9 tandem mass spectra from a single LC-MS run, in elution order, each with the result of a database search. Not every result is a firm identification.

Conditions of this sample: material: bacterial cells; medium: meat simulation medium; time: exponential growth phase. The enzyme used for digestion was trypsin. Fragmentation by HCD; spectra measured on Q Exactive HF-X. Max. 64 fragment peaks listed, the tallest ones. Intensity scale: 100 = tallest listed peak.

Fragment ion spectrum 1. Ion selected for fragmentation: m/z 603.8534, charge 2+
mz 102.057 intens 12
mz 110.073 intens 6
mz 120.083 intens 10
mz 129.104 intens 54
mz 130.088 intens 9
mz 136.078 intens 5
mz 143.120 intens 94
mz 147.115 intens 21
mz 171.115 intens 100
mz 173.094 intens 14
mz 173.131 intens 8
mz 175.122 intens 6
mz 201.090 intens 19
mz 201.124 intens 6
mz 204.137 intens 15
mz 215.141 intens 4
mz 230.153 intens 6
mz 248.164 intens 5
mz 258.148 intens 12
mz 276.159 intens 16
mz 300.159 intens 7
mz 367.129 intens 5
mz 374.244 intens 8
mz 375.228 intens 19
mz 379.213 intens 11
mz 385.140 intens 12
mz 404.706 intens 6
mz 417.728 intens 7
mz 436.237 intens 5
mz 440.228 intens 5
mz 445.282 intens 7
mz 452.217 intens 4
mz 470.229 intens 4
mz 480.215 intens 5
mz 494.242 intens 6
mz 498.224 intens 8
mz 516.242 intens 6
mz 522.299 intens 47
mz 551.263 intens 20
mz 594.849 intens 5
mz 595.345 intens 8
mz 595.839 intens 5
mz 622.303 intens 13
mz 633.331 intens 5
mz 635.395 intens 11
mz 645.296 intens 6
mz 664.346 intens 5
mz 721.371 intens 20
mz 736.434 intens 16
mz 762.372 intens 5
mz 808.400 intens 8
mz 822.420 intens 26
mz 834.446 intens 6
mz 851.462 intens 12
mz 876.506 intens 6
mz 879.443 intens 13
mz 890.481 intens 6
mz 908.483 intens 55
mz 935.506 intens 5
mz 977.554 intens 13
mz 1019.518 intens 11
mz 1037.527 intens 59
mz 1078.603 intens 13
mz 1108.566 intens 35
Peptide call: KTTGFNIAGLGK (0.90)
Intensity explained: 18% | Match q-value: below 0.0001
Assignments: y_1 = 147.12; y_2 = 204.14; y_4 = 374.24; y_5 = 445.28; y_9 = 876.51; y_10 = 977.55; y_11 = 1078.60; b_2 = 230.15; b_9 = 890.48; y_1-H2O = 129.10; y_1-NH3 = 130.09; precursor-H2O++ = 594.85; precursor-NH3++ = 595.35; imm. F = 120.08
Looks chimeric with: VAEGDTIFVEK (2+, m/z 604.32): b_2 = 171.12; y_2 = 276.16; b_3 = 300.16; y_3 = 375.23; y_4 = 522.30; y_6 = 736.43; y_7 = 851.46; y_8 = 908.48; y_9 = 1037.53; y_10 = 1108.57

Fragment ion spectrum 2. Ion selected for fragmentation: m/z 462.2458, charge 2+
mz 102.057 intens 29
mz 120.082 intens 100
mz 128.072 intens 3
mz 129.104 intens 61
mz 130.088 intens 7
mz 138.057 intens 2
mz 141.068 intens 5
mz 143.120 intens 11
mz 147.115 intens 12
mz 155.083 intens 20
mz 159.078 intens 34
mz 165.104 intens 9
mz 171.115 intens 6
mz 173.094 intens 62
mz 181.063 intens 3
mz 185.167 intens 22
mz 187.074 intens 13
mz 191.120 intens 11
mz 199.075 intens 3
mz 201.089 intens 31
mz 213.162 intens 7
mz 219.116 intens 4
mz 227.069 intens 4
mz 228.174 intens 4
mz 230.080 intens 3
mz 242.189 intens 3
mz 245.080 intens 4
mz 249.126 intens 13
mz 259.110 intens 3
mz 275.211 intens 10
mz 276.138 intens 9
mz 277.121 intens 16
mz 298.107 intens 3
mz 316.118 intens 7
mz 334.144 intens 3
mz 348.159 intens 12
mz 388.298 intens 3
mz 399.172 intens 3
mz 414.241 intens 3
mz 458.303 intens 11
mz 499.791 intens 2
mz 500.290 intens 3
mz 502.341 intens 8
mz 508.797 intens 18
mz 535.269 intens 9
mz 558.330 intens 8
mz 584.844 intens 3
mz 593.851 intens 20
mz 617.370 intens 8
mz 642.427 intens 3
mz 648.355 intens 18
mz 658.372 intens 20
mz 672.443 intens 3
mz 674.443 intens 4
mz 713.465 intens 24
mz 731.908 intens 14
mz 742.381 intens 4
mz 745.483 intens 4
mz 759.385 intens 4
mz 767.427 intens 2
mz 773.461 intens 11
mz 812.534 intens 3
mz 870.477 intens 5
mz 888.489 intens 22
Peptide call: FQISWSR (0.80)
Assignments: y_4 = 535.27; y_5 = 648.36; b_2 = 276.14; y_6-NH3 = 759.39; b_2-NH3 = 259.11; imm. F = 120.08

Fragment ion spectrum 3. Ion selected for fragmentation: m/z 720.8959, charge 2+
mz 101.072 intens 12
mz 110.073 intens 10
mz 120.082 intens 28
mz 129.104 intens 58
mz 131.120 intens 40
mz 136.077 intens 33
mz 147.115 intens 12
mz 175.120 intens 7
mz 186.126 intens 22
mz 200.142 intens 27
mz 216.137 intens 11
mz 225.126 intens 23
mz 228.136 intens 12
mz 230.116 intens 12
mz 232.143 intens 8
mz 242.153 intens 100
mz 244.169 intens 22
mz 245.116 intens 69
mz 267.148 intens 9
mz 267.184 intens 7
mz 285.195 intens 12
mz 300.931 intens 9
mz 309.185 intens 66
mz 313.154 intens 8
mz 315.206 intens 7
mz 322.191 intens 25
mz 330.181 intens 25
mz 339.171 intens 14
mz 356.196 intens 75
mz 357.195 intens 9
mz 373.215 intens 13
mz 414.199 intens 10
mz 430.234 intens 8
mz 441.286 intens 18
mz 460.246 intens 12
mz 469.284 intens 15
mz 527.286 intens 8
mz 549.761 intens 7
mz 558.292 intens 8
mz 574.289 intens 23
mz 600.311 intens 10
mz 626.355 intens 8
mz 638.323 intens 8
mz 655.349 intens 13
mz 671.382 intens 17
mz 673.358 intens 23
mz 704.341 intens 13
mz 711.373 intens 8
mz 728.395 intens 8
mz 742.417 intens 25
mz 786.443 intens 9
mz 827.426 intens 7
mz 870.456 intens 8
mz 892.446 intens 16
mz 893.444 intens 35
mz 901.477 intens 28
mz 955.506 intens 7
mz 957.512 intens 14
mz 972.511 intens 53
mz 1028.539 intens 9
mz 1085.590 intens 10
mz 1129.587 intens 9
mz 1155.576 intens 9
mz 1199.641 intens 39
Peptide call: LQNIADIVNSKPE (0.99)
Intensity explained: 49% | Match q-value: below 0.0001 | Protein's organism: Leuconostoc gelidum
Assignments: y_2 = 245.12; y_3 = 373.22; y_4 = 460.25; y_5 = 574.29; y_6 = 673.36; y_7 = 786.44; y_8 = 901.48; y_9 = 972.51; y_10 = 1085.59; y_11 = 1199.64; b_2 = 242.15; b_3 = 356.20; b_4 = 469.28; b_6 = 655.35; b_2-NH3 = 225.13; b_3-NH3 = 339.17; b_6-NH3 = 638.32; a_4 = 441.29; int NI-CO = 200.14; int SK = 216.14; int NI = 228.14; int NSK = 330.18; imm. Q = 101.07
Looks chimeric with: AGTMTTVHAYTASQALQDAPK (3+, m/z 721.37): y_1 = 147.12; b_3 = 230.12; y_2 = 244.17; y_3 = 315.21; y_4 = 430.23; y_5 = 558.29; y_6 = 671.38; y_7 = 742.42; y_9 = 957.51

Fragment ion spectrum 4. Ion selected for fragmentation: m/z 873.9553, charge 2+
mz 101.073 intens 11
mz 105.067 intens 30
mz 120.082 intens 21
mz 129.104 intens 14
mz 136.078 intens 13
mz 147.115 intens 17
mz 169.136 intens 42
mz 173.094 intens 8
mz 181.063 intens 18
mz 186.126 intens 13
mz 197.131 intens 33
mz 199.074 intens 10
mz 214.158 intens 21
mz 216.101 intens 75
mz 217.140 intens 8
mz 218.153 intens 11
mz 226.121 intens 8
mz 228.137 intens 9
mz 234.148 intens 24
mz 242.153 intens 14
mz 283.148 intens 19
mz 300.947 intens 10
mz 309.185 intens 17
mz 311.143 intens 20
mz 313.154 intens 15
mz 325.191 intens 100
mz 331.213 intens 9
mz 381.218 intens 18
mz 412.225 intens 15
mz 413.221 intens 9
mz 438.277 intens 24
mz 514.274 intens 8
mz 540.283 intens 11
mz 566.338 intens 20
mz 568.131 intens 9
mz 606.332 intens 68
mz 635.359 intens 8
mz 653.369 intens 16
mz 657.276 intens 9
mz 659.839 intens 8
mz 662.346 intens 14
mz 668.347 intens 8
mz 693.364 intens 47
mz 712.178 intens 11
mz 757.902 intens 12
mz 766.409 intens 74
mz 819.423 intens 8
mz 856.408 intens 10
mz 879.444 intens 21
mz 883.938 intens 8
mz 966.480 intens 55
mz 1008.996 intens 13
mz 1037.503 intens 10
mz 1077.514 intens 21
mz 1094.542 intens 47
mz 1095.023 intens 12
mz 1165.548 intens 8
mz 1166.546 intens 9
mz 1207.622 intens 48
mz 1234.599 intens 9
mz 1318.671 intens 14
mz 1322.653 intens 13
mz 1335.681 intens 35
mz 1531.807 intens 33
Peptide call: SQPVQIQSWSPQFSK (0.99)
Intensity explained: 74% | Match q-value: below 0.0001
Assignments: y_1 = 147.12; y_2 = 234.15; y_3 = 381.22; y_5 = 606.33; y_6 = 693.36; y_7 = 879.44; y_8 = 966.48; y_9 = 1094.54; y_10 = 1207.62; y_11 = 1335.68; y_11++ = 668.35; y_13 = 1531.81; y_13++ = 766.41; b_2 = 216.10; b_3 = 313.15; b_4 = 412.23; b_5 = 540.28; b_6 = 653.37; y_1-H2O = 129.10; y_9-NH3 = 1077.51; y_11-NH3++ = 659.84; y_13-NH3++ = 757.90; b_2-NH3 = 199.07; b_6-H2O = 635.36; int PV-CO = 169.14; int PV = 197.13; int QI-CO = 214.16; int QP = 226.12; int VQ = 228.14; int QI = 242.15; int QPV = 325.19; int PVQI = 438.28; int PVQIQ = 566.34; imm. Q = 101.07; imm. F = 120.08

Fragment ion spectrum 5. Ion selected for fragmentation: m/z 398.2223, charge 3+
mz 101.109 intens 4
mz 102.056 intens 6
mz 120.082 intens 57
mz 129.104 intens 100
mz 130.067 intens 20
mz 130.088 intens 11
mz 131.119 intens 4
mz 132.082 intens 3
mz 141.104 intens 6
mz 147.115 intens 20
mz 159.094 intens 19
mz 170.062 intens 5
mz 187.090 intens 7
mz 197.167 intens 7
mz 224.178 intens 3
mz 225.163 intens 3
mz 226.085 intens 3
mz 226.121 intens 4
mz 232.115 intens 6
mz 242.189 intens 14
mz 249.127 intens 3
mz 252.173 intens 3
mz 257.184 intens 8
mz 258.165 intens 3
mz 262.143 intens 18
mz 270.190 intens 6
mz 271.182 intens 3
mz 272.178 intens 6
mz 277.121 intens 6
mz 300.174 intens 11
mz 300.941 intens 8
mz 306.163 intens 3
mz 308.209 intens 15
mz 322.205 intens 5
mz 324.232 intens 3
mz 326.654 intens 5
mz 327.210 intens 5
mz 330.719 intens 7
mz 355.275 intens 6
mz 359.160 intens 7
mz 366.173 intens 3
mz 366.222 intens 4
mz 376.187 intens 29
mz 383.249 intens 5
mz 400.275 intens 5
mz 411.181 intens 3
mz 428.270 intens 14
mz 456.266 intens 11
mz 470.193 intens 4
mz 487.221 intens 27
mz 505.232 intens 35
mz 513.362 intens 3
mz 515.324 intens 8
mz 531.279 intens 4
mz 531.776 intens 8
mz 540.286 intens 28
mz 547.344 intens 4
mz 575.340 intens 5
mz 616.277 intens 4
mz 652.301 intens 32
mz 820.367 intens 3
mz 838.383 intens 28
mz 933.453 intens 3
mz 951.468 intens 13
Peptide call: IKLWFENDK (0.99)
Intensity explained: 75% | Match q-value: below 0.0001 | Protein's organism: Leuconostoc gelidum
Assignments: y_1 = 147.12; y_2 = 262.14; y_3 = 376.19; y_4 = 505.23; y_5 = 652.30; y_5++ = 326.65; y_6 = 838.38; y_7 = 951.47; y_8++ = 540.29; b_2 = 242.19; b_3 = 355.28; b_4++ = 271.18; y_1-H2O = 129.10; y_1-NH3 = 130.09; y_3-NH3 = 359.16; y_4-H2O = 487.22; y_6-H2O = 820.37; y_6-NH3++ = 411.18; y_7-H2O = 933.45; y_8-H2O++ = 531.28; y_8-NH3++ = 531.78; b_2-H2O = 224.18; b_2-NH3 = 225.16; int FE-CO = 249.13; int LW-CO = 272.18; int FE = 277.12; int LW = 300.17; int KLW = 428.27; int KLWF = 575.34; imm. K = 101.11; imm. E = 102.06; imm. F = 120.08; imm. W = 159.09

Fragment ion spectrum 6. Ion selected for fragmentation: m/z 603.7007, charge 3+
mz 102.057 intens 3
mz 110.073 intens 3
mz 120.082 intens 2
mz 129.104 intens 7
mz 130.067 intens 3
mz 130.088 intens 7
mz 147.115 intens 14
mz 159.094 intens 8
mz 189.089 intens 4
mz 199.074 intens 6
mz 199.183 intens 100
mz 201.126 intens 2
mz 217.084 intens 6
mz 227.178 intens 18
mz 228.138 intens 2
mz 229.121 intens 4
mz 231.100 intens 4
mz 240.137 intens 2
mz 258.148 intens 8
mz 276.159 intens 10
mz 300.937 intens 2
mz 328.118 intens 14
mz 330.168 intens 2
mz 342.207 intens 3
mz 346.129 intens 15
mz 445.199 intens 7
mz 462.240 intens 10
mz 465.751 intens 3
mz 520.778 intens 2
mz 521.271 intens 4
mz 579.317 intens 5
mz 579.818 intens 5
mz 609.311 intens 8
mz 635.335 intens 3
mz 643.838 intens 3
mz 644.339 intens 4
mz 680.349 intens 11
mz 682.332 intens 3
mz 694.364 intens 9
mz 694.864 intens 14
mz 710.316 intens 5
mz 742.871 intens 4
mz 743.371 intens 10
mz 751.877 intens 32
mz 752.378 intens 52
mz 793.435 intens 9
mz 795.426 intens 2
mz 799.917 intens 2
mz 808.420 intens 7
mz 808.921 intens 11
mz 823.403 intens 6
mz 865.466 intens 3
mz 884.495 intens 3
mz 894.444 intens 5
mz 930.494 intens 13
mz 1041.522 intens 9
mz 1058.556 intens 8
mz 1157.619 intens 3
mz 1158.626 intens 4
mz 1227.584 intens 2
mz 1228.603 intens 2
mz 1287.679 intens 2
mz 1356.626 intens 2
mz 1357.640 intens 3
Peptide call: no peptide assigned

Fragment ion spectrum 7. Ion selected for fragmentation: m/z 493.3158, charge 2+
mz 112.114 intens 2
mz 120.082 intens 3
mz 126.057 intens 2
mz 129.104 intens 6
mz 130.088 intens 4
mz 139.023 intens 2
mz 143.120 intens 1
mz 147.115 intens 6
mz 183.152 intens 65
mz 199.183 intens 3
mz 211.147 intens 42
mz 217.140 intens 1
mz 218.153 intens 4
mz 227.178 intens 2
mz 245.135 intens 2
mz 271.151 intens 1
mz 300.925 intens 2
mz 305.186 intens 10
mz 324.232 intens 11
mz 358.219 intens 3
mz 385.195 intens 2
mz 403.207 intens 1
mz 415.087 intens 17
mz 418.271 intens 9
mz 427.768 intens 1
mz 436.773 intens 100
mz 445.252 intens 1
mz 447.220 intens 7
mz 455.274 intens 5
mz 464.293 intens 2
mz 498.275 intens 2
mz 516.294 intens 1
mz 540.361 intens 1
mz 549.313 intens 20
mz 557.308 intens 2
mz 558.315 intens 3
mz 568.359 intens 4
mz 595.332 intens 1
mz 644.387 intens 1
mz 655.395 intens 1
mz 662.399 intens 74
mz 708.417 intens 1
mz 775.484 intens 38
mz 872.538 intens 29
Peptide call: IPILMLSAK (0.99)
Intensity explained: 90% | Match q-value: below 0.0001
Assignments: y_1 = 147.12; y_2 = 218.15; y_3 = 305.19; y_4 = 418.27; y_5 = 549.31; y_6 = 662.40; y_7 = 775.48; y_8 = 872.54; y_8++ = 436.77; b_2 = 211.15; b_3 = 324.23; b_5 = 568.36; y_1-H2O = 129.10; y_1-NH3 = 130.09; y_6-H2O = 644.39; y_8-H2O++ = 427.77; a_2 = 183.15; a_5 = 540.36; int IL-CO = 199.18; int LM-CO = 217.14; int IL = 227.18; int LM = 245.14; int ILM = 358.22; int MLSA = 403.21; int LMLS = 445.25; int PILM = 455.27; int PILMLS = 655.40

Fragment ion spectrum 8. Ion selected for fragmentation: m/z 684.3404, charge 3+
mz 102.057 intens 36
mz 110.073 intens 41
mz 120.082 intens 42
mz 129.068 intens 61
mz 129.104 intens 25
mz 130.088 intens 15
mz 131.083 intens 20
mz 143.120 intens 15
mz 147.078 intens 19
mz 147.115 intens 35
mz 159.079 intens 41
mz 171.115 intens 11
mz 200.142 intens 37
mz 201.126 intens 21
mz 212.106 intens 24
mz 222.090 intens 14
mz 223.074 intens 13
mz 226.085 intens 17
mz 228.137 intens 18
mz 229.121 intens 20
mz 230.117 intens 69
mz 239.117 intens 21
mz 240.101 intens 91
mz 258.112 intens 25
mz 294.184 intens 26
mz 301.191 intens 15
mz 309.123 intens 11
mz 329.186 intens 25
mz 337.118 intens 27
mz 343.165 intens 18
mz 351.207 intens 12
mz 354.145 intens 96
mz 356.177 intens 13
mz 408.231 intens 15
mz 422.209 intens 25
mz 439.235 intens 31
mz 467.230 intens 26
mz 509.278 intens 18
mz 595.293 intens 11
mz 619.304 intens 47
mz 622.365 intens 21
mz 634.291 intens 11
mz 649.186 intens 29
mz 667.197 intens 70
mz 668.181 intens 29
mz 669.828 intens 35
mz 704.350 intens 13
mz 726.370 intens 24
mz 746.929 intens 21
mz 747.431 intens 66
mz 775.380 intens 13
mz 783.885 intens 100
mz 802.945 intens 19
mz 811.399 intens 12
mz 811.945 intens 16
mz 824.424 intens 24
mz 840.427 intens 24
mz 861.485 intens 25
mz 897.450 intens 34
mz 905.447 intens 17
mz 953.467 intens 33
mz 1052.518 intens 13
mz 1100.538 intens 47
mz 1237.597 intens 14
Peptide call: EQNIDITHFESDLTNFK (0.99)
Intensity explained: 60% | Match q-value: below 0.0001
Assignments: y_1 = 147.12; y_2 = 294.18; y_3 = 408.23; y_4 = 509.28; y_5 = 622.37; y_7 = 824.42; y_8 = 953.47; y_9 = 1100.54; y_10 = 1237.60; y_10++ = 619.30; y_11++ = 669.83; y_12++ = 726.37; y_13++ = 783.89; y_14++ = 840.43; y_15++ = 897.45; b_2 = 258.11; y_1-H2O = 129.10; y_1-NH3 = 130.09; b_2-H2O = 240.10; b_3-H2O = 354.15; b_4-H2O = 467.23; a_1 = 102.06; a_2 = 230.12; int NI-CO = 200.14; int ID-CO = 201.13; int NI = 228.14; int ID = 229.12; int TH = 239.12; int LTN = 329.19; int NID = 343.17; imm. H = 110.07; imm. F = 120.08

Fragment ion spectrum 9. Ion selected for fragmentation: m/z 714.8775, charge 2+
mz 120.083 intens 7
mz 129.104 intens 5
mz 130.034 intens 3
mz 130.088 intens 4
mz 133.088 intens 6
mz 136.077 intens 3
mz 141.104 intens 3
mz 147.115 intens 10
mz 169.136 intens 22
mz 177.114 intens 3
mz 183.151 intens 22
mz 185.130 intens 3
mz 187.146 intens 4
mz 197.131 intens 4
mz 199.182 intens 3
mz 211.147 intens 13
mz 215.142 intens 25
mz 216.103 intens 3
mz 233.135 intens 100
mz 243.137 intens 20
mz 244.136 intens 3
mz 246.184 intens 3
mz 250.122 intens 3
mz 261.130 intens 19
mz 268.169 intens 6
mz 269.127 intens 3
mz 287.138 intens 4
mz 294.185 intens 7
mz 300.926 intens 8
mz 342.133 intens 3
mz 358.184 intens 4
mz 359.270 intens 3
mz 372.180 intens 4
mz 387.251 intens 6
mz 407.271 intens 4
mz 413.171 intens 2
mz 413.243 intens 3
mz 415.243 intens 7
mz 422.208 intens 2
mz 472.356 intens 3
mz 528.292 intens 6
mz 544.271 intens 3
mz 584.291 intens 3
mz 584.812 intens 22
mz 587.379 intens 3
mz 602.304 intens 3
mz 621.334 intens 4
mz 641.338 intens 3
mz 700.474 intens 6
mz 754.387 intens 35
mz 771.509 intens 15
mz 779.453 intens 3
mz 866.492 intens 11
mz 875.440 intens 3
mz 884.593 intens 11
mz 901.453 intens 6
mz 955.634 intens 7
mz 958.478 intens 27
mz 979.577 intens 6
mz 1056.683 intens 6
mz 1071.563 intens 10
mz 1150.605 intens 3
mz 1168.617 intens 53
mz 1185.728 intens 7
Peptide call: M(ox)LPLGFPESFFK (0.99)
Intensity explained: 60% | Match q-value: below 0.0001 | Protein's organism: Leuconostoc gelidum
Assignments: y_1 = 147.12; y_2 = 294.19; y_6 = 754.39; y_8 = 958.48; y_9 = 1071.56; y_10 = 1168.62; y_10++ = 584.81; b_2 = 261.13; b_3 = 358.18; b_5 = 528.29; b_8 = 901.45; y_1-H2O = 129.10; y_1-NH3 = 130.09; y_10-H2O = 1150.61; b_2-CH4SO = 197.13; b_4-CH4SO = 407.27; a_2 = 233.14; int LP-CO = 183.15; int LP = 211.15; int PLG = 268.17; int PLGFPE = 641.34; imm. F = 120.08
Looks chimeric with: LEETALALDLLVK (2+, m/z 714.43): b_2 = 243.14; y_2 = 246.18; y_3 = 359.27; b_3 = 372.18; y_4 = 472.36; b_5 = 544.27; y_5 = 587.38; y_7 = 771.51; y_8 = 884.59; y_9 = 955.63; y_10 = 1056.68; y_11 = 1185.73